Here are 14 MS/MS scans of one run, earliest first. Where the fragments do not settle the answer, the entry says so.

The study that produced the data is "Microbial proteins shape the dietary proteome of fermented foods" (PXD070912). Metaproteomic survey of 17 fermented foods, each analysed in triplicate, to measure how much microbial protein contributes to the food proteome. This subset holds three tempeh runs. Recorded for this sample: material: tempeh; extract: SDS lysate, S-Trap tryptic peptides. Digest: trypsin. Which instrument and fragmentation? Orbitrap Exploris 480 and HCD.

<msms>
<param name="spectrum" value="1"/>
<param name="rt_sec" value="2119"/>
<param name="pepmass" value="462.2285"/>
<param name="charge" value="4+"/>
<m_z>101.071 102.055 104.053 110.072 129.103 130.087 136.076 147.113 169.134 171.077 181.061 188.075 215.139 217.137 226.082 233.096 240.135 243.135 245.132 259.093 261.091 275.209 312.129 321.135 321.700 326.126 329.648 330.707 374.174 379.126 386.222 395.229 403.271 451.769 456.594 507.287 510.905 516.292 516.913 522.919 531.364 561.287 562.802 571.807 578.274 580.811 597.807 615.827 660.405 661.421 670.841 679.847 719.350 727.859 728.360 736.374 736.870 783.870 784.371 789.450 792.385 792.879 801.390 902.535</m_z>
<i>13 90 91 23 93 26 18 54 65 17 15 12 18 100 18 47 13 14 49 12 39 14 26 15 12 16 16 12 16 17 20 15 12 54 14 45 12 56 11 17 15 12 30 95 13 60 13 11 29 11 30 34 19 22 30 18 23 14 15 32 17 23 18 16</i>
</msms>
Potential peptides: {"IMENQ[-17.0265]SEELEEKQKK": "50%", "IMEN[-17.0265]QSEELEEKQKK": "20%"}
Same sequence; the site is what is uncertain.
Peaks accounted for, taking the likeliest candidate:
147.113: y1
275.209: y2
403.271: y3
531.364: y4
660.405: y5
330.707: y5 2+
789.450: y6
395.229: y6 2+
902.535: y7
451.769: y7 2+
516.292: y8 2+
580.811: y9 2+
679.847: y11 2+
736.870: y12 2+
801.390: y13 2+
578.274: y14 3+
245.132: b2
374.174: b3
129.103: y1-H2O
130.087: y1-NH3
321.700: y5-H2O 2+
386.222: y6-H2O 2+
507.287: y8-H2O 2+
571.807: y9-H2O 2+
670.841: y11-H2O 2+
727.859: y12-H2O 2+
728.360: y12-NH3 2+
792.385: y13-H2O 2+
792.879: y13-NH3 2+
217.137: a2
215.139: internal-EL-CO
226.082: internal-NQ[-17.0265]
233.096: internal-ME-CO
243.135: internal-EL
259.093: internal-EE
261.091: internal-ME
101.071: imm(Q)
102.055: imm(E)
104.053: imm(M)

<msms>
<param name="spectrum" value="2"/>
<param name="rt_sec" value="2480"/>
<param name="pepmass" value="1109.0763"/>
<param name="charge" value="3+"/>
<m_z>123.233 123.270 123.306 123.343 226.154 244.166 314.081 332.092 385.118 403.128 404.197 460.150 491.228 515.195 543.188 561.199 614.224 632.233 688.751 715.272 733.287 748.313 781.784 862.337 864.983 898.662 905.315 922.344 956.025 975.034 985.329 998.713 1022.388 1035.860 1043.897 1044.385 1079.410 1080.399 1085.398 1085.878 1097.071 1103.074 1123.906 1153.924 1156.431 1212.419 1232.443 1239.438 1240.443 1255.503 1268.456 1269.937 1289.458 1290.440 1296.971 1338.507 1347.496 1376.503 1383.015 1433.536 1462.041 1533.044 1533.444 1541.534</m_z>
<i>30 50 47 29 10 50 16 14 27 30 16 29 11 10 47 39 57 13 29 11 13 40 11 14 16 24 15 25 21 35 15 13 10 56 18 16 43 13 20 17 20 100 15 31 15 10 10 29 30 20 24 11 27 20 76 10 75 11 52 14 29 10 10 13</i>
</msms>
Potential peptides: {"C[+39.9949]TSAGTATGGGDHVTC[+57.0215]SC[+57.0215]GEHC[+57.0215]GC[+57.0215]NPC[+57.0215]SC[+57.0215]PK": "70%"}
Peaks accounted for:
244.166: y2
404.197: y3
491.228: y4
748.313: y6
1022.388: y8
1079.410: y9
1239.438: y10
1376.503: y11
688.751: y11 2+
781.784: y13 2+
905.315: y15 2+
985.329: y16 2+
1035.860: y17 2+
1085.398: y18 2+
1153.924: y19 2+
1268.456: y22 2+
1296.971: y23 2+
1347.496: y24 2+
1383.015: y25 2+
1433.536: y26 2+
1462.041: y27 2+
998.713: y28 3+
332.092: b3
403.128: b4
460.150: b5
561.199: b6
632.233: b7
733.287: b8
1156.431: b13
1255.503: b14
1043.897: b21 2+
1123.906: b22 2+
1232.443: b24 2+
1289.458: b25 2+
1541.534: b29 2+
226.154: y2-H2O
1338.507: y24-H2O 2+
314.081: b3-H2O
385.118: b4-H2O
543.188: b6-H2O
614.224: b7-H2O
715.272: b8-H2O
1103.074: prec-H2O 3+
1240.443: y10 isotope

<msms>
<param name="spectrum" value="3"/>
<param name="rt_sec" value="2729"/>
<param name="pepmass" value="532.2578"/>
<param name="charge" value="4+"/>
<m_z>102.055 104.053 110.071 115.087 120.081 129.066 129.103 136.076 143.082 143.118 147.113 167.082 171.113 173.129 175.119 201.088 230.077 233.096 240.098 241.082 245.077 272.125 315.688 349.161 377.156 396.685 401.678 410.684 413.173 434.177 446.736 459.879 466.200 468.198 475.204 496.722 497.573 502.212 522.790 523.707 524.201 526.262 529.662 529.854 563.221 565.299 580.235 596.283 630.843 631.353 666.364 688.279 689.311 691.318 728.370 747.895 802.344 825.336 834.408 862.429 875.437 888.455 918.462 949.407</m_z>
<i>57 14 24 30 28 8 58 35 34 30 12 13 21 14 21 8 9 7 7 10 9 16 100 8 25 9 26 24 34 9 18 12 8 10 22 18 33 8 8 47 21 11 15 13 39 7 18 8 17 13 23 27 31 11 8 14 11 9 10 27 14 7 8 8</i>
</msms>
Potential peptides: {"AAEMGGDYATIKEGNN[+0.9840]DLKK": "45%", "AAEMGGDYATIKEGN[+0.9840]NDLKK": "40%"}
Same sequence; the site is what is uncertain.
Peaks accounted for, taking the likeliest candidate:
147.113: y1
918.462: y8
630.843: y11 2+
666.364: y12 2+
747.895: y13 2+
862.429: y16 2+
143.082: b2
272.125: b3
129.103: y1-H2O
689.311: b14-NH3 2+
115.087: a2
230.077: internal-GGD
102.055: imm(E)
104.053: imm(M)
136.076: imm(Y)

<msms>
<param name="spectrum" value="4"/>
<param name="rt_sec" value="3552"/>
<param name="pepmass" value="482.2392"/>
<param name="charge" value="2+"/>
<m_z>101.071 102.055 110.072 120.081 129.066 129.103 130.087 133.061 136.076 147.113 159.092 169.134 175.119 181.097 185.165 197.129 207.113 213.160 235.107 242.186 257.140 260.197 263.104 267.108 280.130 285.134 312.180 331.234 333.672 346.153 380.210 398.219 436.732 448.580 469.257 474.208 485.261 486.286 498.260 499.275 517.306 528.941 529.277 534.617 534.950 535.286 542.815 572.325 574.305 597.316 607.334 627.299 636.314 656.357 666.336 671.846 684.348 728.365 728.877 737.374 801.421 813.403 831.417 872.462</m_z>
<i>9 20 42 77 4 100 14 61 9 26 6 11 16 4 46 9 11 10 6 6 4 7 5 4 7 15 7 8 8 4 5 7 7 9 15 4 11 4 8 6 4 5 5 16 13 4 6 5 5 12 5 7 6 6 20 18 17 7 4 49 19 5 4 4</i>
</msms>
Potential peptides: {"HFLAQSFN": "99%"}
Error: +2.9 ppm | Order not fixed by the main ion series: H1-F2
Peaks accounted for:
133.061: y1
280.130: y2
285.134: b2
398.219: b3
469.257: b4
597.316: b5
684.348: b6
831.417: b7
263.104: y2-NH3
380.210: b3-H2O
666.336: b6-H2O
333.672: b6-H2O 2+
813.403: b7-H2O
257.140: a2
656.357: a6
101.071: imm(Q)
110.072: imm(H)
120.081: imm(F)

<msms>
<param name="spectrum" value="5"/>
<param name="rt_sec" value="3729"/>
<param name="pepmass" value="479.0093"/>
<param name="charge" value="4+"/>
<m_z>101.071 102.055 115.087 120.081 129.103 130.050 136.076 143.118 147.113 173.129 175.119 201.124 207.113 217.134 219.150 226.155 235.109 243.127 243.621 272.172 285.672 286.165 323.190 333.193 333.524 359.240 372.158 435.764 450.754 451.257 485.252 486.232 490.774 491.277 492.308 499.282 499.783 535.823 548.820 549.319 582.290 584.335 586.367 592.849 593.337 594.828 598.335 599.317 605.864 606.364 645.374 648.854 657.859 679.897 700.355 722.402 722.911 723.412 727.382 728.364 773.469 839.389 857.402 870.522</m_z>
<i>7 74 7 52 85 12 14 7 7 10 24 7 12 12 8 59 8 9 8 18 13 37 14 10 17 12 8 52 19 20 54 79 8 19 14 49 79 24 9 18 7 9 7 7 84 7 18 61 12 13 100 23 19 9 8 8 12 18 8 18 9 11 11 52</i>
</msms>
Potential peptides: {"VRN[+0.9840]DLEN[+0.9840]SLPKPYLPR": "95%"}
Error: +1.4 ppm | Order not fixed by the main ion series: V1-D4, P12-L14
Peaks accounted for:
175.119: y1
272.172: y2
645.374: y5
323.190: y5 2+
773.469: y6
870.522: y7
435.764: y7 2+
492.308: y8 2+
535.823: y9 2+
593.337: y10 2+
657.859: y11 2+
486.232: b4
243.621: b4 2+
599.317: b5
728.364: b6
584.335: y10-H2O 2+
648.854: y11-H2O 2+
120.081: b2-NH3 2+
235.109: b4-NH3 2+
582.290: b5-NH3
173.129: internal-SL-CO
201.124: internal-SL
226.155: internal-PK
102.055: imm(E)
136.076: imm(Y)

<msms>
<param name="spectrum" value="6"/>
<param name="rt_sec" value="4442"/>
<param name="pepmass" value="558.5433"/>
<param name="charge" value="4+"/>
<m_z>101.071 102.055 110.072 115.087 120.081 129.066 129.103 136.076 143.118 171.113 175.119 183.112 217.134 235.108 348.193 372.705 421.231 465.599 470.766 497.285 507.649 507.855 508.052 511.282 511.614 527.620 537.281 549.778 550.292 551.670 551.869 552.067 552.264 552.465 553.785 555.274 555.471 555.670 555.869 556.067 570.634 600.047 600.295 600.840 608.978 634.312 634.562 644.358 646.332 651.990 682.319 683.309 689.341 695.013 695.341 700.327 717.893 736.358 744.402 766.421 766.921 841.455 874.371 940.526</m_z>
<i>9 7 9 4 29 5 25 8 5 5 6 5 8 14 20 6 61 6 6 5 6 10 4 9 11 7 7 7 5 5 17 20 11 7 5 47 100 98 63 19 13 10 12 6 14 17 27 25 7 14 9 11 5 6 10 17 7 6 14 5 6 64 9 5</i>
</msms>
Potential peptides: {"QVKN[+0.9840]NN[+0.9840]PFSFLVPPKESQR": "20%", "QVKNN[+0.9840]N[+0.9840]PFSFLVPPKESQR": "15%", "QVKN[+0.9840]N[+0.9840]NPFSFLVPPKESQR": "15%", "Q[+0.9840]VKN[+0.9840]NNPFSFLVPPKESQR": "15%"}
Same sequence; the site is what is uncertain.
Peaks accounted for, taking the likeliest candidate:
175.119: y1
744.402: y6
372.705: y6 2+
841.455: y7
421.231: y7 2+
940.526: y8
470.766: y8 2+
600.840: y10 2+
644.358: y11 2+
717.893: y12 2+
766.421: y13 2+
511.282: y13 3+
700.327: b6
682.319: b6-H2O
101.071: a1
348.193: internal-SFL
102.055: imm(E)
120.081: imm(F)
511.614: y13 3+ isotope
766.921: y13 2+ isotope

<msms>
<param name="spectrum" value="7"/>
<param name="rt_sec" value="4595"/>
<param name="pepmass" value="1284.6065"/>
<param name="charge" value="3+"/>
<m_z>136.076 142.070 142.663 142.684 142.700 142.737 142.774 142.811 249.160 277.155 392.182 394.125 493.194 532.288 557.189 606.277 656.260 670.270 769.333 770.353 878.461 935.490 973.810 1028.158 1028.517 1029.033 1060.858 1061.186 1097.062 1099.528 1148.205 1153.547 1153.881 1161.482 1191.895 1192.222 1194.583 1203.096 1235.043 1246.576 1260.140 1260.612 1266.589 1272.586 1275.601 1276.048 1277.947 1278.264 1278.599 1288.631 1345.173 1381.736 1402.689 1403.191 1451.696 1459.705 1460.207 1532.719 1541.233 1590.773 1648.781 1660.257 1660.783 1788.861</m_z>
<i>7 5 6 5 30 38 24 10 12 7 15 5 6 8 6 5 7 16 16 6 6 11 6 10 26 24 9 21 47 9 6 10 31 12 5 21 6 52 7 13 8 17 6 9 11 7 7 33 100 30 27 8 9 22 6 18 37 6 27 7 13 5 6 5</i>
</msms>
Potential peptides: {"IYDYDVYNDLGNPDHGENFARPILGGSSTHPYPR via the M+2 peak": "90%"}
Order not fixed by the main ion series: I1-Y2, Y4-D5, G11-N12, P13-D14, G16-E17, F19-R21, P22-H30, P31-R34
Peaks accounted for:
532.288: y4
1381.736: y13
878.461: y16 2+
935.490: y17 2+
1028.517: y19 2+
1097.062: y20 2+
1203.096: y22 2+
1288.631: y24 2+
1345.173: y25 2+
1402.689: y26 2+
1459.705: y27 2+
1541.233: y28 2+
1590.773: y29 2+
1153.547: y31 3+
1191.895: y32 3+
277.155: b2
392.182: b3
670.270: b5
769.333: b6
1161.482: b9
1235.043: b21 2+
1194.583: y22-NH3 2+
1532.719: y28-NH3 2+
249.160: a2
1277.947: prec-H2O 3+
1278.264: prec-NH3 3+
394.125: internal-DYD
493.194: internal-DYDV
557.189: internal-YDYD
136.076: imm(Y)
1153.881: y31 3+ isotope
1192.222: y32 3+ isotope
1278.599: prec-NH3 3+ isotope
1403.191: y26 2+ isotope
1460.207: y27 2+ isotope

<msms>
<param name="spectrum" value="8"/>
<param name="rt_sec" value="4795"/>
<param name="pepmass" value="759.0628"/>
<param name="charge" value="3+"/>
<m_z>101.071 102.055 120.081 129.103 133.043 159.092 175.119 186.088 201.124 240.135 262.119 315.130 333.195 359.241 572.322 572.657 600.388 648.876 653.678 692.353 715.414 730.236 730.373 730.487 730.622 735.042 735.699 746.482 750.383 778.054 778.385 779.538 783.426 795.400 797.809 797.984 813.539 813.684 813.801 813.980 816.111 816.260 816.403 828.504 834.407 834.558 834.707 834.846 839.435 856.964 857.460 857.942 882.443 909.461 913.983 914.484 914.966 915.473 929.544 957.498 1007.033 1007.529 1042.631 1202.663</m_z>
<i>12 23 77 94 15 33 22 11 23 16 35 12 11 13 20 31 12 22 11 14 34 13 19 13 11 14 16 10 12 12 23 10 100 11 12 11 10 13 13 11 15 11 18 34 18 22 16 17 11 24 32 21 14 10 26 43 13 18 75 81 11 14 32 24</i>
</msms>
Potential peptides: {"GGFVSNFPGDVPRVDGQLAVSR via the M+1 peak": "90%"}
Order not fixed by the main ion series: G1-F3, P8-D10, V11-S21
Peaks accounted for:
175.119: y1
648.876: y12 2+
783.426: y15 2+
856.964: y16 2+
913.983: y17 2+
957.498: y18 2+
262.119: b3
101.071: imm(Q)
120.081: imm(F)
857.460: y16 2+ isotope
914.484: y17 2+ isotope

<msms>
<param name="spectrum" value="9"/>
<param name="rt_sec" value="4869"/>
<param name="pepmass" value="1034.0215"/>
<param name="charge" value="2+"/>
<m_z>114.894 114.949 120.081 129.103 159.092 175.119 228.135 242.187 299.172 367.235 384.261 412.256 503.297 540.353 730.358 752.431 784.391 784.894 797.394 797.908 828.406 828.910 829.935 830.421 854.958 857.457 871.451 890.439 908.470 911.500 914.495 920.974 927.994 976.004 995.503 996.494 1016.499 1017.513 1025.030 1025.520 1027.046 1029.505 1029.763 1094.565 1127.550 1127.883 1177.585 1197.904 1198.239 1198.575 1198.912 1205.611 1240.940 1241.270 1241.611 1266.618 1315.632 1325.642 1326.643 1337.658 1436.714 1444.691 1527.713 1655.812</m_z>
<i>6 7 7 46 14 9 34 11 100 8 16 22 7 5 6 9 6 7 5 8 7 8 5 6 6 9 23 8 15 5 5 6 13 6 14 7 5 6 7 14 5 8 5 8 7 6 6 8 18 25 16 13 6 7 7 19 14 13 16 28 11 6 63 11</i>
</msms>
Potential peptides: {"QGLLGC[+57.0215]LGFNPGMHHLSAR via the M+2 peak": "55%"}
Peaks accounted for:
175.119: y1
1266.618: y11
1436.714: y13
299.172: b3
412.256: b4
890.439: y8-H2O
384.261: a4
120.081: imm(F)

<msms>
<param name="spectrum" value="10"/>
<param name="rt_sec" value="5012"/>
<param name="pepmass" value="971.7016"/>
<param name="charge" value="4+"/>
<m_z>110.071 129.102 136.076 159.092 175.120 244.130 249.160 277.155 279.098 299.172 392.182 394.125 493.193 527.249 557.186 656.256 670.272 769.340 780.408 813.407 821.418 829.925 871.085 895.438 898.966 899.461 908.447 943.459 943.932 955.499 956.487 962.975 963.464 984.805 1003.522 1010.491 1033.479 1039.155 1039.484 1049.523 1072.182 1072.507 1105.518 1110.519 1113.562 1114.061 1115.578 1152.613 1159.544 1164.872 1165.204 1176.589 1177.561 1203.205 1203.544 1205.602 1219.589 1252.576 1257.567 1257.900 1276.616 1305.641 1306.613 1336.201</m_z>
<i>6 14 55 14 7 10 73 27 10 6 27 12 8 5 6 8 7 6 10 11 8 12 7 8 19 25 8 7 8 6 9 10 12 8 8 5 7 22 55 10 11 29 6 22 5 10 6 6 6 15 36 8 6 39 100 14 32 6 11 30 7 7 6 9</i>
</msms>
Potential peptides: {"IYDYDVYNDLGDPDKGEN[+0.9840]HARPVLGGNDTFPYPR": "60%", "IYDYDVYNDLGDPDKGENHARPVLGGN[+0.9840]DTFPYPR": "30%"}
Same sequence; the site is what is uncertain.
Peaks accounted for, taking the likeliest candidate:
175.120: y1
780.408: y6
895.438: y7
898.966: y16 2+
956.487: y17 2+
1049.523: y19 2+
1113.562: y20 2+
1219.589: y22 2+
813.407: y22 3+
1305.641: y24 2+
908.447: y25 3+
984.805: y27 3+
1039.155: y28 3+
1072.182: y29 3+
1110.519: y30 3+
1164.872: y31 3+
1203.205: y32 3+
1257.567: y33 3+
277.155: b2
392.182: b3
670.272: b5
769.340: b6
1105.518: y10-H2O
821.418: y15-H2O 2+
249.160: a2
244.130: internal-DK
279.098: internal-YD
394.125: internal-DYD
493.193: internal-DYDV
527.249: internal-PDKGE
557.186: internal-YDYD
110.071: imm(H)
136.076: imm(Y)
899.461: y16 2+ isotope
1039.484: y28 3+ isotope
1072.507: y29 3+ isotope
1114.061: y20 2+ isotope
1165.204: y31 3+ isotope
1203.544: y32 3+ isotope
1257.900: y33 3+ isotope

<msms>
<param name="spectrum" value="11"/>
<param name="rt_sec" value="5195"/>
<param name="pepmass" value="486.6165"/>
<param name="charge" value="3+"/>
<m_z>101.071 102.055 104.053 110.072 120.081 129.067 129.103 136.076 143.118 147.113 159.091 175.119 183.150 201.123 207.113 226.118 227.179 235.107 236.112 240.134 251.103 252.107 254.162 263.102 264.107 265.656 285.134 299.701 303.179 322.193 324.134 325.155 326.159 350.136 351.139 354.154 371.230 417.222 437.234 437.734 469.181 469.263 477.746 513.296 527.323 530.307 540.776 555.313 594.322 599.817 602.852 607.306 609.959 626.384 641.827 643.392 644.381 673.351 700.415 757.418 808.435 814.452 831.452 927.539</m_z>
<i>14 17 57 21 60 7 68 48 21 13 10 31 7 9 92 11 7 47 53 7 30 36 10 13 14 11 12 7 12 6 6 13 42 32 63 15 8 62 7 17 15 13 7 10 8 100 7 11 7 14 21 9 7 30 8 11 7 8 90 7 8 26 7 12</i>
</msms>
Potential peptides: {"VKLGDIMGILNQR via the M+1 peak": "99%"}
Order not fixed by the main ion series: V1-D5
Peaks accounted for:
175.119: y1
303.179: y2
417.222: y3
530.307: y4
265.656: y4 2+
643.392: y5
322.193: y5 2+
700.415: y6
831.452: y7
513.296: b5
626.384: b6
757.418: b7
814.452: b8
927.539: b9
101.071: imm(Q)
104.053: imm(M)

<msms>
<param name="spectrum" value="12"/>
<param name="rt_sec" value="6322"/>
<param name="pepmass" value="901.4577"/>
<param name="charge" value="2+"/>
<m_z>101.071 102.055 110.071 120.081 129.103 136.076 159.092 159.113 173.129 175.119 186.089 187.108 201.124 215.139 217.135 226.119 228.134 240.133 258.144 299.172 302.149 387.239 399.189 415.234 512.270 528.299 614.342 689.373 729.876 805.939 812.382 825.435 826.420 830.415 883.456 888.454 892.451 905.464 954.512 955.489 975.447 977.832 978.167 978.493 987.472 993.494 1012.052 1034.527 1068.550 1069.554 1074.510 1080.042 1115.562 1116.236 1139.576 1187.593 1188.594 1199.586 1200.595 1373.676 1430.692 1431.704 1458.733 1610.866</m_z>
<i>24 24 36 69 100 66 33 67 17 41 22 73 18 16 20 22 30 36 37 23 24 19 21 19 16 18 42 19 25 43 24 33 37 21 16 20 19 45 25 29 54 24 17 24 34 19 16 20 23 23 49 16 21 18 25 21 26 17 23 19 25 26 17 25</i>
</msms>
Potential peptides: {"GTVIDQLVYC[+57.0215]INSYR via the M+1 peak": "99%"}
Order not fixed by the main ion series: G1-V3, D5-Q6, C10-Y14
Peaks accounted for:
175.119: y1
812.382: y6
975.447: y7
1074.510: y8
1187.593: y9
1430.692: y11
258.144: b3
240.133: b3-H2O
892.451: prec-NH3 2+
101.071: imm(Q)
136.076: imm(Y)
1188.594: y9 isotope
1431.704: y11 isotope

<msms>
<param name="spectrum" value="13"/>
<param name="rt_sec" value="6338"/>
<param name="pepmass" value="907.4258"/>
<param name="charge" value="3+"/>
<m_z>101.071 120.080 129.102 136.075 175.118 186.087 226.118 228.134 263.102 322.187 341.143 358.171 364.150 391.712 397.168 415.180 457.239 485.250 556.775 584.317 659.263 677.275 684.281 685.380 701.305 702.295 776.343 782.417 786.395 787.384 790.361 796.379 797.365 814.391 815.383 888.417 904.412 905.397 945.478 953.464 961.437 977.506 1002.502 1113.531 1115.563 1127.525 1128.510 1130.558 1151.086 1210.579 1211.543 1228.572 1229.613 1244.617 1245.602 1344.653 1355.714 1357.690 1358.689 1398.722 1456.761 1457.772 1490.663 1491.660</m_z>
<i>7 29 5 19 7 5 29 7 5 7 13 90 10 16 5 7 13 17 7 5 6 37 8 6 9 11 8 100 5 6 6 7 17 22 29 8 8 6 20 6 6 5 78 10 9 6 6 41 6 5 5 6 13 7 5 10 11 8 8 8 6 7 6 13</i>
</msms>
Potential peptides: {"LDATANDIPSETFDVQGYPTVYFR via the M+1 peak": "70%", "LDATAN[+0.9840]DIPSETFDVQGYPTVYFR": "15%"}
A deamidated peptide is hard to tell from a heavier isotope of the unmodified one.
Peaks accounted for, taking the likeliest candidate:
175.118: y1
322.187: y2
485.250: y3
584.317: y4
782.417: y6
391.712: y6 2+
945.478: y7
1002.502: y8
1130.558: y9
1344.653: y11
1210.579: y21 2+
701.305: b7
814.391: b8
1127.525: b11
1228.572: b12
1490.663: b14
1113.531: y9-NH3
556.775: y9-H2O 2+
684.281: b7-NH3
796.379: b8-H2O
797.365: b8-NH3
1211.543: b12-NH3
786.395: a8
186.087: internal-AN
228.134: internal-VQ
263.102: internal-FD
358.171: internal-ATAN
364.150: internal-TFD
415.180: internal-PSET
677.275: internal-PSETFD
101.071: imm(Q)
120.080: imm(F)
136.075: imm(Y)
1491.660: b14 isotope

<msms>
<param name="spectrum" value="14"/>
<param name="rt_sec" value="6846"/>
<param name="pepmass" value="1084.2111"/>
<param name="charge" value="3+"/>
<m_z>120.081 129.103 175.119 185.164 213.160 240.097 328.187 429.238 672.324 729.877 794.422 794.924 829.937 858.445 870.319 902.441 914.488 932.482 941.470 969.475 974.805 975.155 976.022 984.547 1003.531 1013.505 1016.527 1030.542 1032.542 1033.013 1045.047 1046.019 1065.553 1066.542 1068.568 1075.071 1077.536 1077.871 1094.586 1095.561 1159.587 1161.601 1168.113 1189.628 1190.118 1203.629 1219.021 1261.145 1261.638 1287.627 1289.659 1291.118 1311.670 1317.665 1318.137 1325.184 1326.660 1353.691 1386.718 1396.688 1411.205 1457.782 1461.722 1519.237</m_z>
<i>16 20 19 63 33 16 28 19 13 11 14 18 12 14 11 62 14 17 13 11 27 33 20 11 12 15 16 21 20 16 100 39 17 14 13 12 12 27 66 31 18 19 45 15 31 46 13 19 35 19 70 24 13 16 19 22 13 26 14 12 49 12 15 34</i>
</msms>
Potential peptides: {"LVDAN[+0.9840]GTGDAFVGGFLSQLVQEKPIEEC[+57.0215]VR via the M+1 peak": "90%"}
Order not fixed by the main ion series: L1-V2, A4-T7, G14-F15, L16-L19, P24-V29
Peaks accounted for:
175.119: y1
902.441: y7
1030.542: y8
1159.587: y9
1287.627: y10
1386.718: y11
914.488: y15 2+
1016.527: y17 2+
1045.047: y18 2+
1094.586: y19 2+
1168.113: y20 2+
1203.629: y21 2+
1261.145: y22 2+
1289.659: y23 2+
1461.722: y27 2+
1519.237: y28 2+
213.160: b2
328.187: b3
672.324: b7
1013.505: y8-NH3
185.164: a2
1077.871: prec-H2O 3+
120.081: imm(F)
1261.638: y22 2+ isotope